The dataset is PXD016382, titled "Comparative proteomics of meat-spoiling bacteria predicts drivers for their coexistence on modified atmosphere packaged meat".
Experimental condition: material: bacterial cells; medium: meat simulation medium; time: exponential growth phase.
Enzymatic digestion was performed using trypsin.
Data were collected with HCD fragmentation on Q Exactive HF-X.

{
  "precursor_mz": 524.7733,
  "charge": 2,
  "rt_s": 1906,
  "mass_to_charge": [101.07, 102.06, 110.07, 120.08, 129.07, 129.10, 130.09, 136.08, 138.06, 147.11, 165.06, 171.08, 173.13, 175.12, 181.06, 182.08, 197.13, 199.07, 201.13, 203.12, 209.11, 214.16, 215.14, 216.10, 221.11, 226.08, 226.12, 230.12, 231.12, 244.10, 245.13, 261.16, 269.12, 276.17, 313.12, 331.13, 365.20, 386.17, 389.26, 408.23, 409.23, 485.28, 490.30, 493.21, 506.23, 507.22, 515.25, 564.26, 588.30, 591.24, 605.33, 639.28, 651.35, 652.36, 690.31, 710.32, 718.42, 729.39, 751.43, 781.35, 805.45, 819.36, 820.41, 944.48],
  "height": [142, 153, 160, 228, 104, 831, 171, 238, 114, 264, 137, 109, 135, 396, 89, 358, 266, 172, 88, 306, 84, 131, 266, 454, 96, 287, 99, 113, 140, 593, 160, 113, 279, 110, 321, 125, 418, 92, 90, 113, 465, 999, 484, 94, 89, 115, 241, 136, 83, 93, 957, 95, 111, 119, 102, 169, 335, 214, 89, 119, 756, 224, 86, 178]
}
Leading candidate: NESIN[+0.9840]TITR (99%)
Molecular formula: C42H73N13O18 | Theoretical neutral mass: 1047.5197 Da | Precursor mass error: +11.8 ppm | Share of listed intensity explained: 35% | Observed mass: 1047.532 Da | Order not shown by the fragments: N1-E2
Ions assigned: imm E 102.06; y1+ 175.12; a2+ 216.10; b2-H2O+ 226.08; b2+ 244.10; y2+ 276.17; b3-H2O+ 313.12; b3+ 331.13; y3+ 389.26; y4+ 490.30; y5-NH3+ 588.30; y5+ 605.33; y6+ 718.42; y7+ 805.45